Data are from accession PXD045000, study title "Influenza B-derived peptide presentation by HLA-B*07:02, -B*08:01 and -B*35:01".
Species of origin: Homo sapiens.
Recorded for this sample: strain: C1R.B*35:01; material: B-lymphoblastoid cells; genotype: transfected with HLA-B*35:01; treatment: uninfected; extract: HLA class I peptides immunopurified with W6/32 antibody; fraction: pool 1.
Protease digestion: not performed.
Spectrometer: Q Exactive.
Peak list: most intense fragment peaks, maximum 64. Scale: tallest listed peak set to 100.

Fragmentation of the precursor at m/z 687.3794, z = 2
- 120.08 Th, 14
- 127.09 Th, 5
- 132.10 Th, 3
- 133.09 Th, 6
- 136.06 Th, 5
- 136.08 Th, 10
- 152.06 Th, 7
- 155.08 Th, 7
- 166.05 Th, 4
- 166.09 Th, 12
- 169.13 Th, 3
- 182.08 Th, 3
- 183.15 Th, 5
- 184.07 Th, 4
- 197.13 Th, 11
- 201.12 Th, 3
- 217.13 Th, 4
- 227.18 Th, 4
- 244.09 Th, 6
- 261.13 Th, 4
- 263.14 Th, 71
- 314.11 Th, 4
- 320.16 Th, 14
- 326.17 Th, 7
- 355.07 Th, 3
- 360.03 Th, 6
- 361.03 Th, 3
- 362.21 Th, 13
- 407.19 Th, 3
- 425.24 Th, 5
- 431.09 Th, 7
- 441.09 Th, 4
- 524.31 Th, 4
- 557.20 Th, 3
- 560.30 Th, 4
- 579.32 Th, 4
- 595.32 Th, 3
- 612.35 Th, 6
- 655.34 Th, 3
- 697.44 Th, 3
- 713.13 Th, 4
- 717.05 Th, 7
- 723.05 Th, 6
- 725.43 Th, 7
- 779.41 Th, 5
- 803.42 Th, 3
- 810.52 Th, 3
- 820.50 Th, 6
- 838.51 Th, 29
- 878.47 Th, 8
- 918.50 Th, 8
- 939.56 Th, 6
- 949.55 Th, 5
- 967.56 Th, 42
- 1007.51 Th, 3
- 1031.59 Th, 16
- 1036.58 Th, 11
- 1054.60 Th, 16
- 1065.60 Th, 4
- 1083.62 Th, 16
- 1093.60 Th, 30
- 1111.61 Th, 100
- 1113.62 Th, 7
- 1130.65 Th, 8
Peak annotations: 166.09: y_1 +F, 263.14: y_2 +P, 320.16: y_3 +G, 407.19: y_4 +S, 918.50: y_8, 1031.59: y_9 +L, 1130.65: y_10 +V, 244.09: b_2 +EN, 612.35: b_5 +VLR, 725.43: b_6 +I, 838.51: b_7 +L, 967.56: b_8 +E, 1054.60: b_9 +S, 1111.61: b_10 +G, 1113.62: y_10-NH3, 595.32: b_5-NH3, 820.50: b_7-H2O, 949.55: b_8-H2O, 1036.58: b_9-H2O, 1093.60: b_10-H2O, 697.44: a_6, 810.52: a_7, 939.56: a_8, 1083.62: a_10, 127.09: internal GP-CO, 155.08: internal GP, 227.18: internal IL
Best hit: ENVLRILESGPF 99%
Modified residues: none
Monoisotopic mass: 1372.7351 Da
Cleavages seen: 10 of 11
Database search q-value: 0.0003
Protein match: Serotransferrin (TF, Q29443)
Taxon: Bos taurus
Observed mass: 1372.744 Da
Order not shown by the fragments: E1-N2